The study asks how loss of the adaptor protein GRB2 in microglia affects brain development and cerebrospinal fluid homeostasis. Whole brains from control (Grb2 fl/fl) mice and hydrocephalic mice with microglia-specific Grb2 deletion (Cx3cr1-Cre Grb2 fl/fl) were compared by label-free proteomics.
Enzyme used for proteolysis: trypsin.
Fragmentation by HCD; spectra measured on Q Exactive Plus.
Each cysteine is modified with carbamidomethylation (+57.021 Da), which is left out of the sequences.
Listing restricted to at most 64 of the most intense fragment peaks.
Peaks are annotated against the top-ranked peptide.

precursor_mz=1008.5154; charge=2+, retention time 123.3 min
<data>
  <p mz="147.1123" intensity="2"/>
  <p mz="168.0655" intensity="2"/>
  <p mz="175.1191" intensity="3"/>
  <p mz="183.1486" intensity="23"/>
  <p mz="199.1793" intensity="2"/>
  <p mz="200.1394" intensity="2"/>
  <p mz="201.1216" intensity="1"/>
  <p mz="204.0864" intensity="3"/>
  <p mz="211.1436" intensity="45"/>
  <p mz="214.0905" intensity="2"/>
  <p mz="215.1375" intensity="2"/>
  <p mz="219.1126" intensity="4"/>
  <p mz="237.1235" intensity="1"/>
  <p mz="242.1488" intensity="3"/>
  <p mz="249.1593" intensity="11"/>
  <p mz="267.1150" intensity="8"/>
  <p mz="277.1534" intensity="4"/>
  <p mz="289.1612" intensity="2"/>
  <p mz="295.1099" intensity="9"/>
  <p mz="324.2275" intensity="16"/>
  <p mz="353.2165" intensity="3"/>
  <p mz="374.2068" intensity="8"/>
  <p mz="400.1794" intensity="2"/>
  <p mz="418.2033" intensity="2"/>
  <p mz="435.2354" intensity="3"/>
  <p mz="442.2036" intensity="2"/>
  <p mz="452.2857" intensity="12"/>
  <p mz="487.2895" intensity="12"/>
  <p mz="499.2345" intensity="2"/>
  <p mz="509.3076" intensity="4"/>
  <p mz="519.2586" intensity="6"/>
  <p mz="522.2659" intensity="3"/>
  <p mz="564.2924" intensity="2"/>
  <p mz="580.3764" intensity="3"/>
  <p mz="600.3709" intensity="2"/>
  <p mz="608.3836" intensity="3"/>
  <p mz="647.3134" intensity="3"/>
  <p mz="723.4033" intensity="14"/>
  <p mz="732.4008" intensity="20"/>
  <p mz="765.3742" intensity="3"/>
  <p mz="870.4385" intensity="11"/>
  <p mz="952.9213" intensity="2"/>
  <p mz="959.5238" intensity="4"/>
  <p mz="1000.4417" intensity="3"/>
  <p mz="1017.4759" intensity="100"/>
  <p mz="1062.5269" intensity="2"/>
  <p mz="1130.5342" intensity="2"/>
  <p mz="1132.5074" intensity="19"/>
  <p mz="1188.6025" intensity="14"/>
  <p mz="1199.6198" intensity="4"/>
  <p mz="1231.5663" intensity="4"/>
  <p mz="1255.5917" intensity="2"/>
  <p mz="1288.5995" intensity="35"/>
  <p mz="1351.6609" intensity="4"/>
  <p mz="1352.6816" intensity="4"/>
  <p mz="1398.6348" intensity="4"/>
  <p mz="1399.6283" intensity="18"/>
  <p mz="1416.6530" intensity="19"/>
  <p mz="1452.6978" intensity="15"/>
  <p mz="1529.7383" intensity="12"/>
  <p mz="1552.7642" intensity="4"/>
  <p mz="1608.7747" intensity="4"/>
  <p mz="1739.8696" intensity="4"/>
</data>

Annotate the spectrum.
y1 +R (175.1191); y2 +N (289.1612); y3 +E (418.2033); y4 +T (519.2586); y5 +Q (647.3134); y8 +PCL (1017.4759); y9 +D (1132.5074); y10 +V (1231.5663); y11 +G (1288.5995); y12 +Q (1416.6530); y13 +I (1529.7383); y13^2 (765.3742); y15 +PL (1739.8696); y15^2 (870.4385); b2 +YI (277.1534); b3 +P (374.2068); b4 +L (487.2895); b5 +I (600.3709); y8-NH3 (1000.4417); y12-H2O (1398.6348); y12-NH3 (1399.6283); b12-NH3 (1352.6816); a2 (249.1593); int. IP-CO (183.1486); int. IP (211.1436); int. IQ (242.1488); int. IPL (324.2275); int. QGVD (400.1794); int. PLIQ (452.2857); int. PCLQ (499.2345); int. PLIQG (509.3076)

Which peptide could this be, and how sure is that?
YIPLIQGVDPCLQTENR (prob. 0.99)

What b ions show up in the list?
b2, b3, b4 and b5.

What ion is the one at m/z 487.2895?
The peak at m/z 487.2895 is assigned to b4, which represents the first 4 residues (YIPL), charge 1+.